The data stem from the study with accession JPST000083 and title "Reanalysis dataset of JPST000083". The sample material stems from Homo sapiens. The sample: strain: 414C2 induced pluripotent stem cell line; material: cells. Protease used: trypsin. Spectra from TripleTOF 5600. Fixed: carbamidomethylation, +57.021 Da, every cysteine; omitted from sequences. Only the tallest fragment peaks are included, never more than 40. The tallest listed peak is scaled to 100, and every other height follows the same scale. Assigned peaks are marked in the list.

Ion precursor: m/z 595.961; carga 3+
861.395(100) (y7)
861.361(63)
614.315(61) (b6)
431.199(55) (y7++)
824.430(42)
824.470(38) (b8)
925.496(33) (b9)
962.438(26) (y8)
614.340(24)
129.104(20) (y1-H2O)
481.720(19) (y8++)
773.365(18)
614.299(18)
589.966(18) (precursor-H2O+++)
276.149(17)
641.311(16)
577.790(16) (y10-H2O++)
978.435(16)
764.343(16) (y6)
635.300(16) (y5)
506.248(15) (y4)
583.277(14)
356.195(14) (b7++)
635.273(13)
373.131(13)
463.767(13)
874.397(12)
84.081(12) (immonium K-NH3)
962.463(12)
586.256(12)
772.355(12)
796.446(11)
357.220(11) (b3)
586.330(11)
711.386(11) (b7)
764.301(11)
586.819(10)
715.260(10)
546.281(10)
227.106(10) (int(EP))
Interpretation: KIDGAEPLTPEETEEK
How sure: probable, 90%
Modifications: none | Molecular formula: C76H124N18O31 | Intensity explained: 57% | Bond coverage: 8 of 15 | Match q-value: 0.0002 | Observed mass: 1784.861 Da | Order not shown by the fragments: K1-D3, G4-E6, T13-K16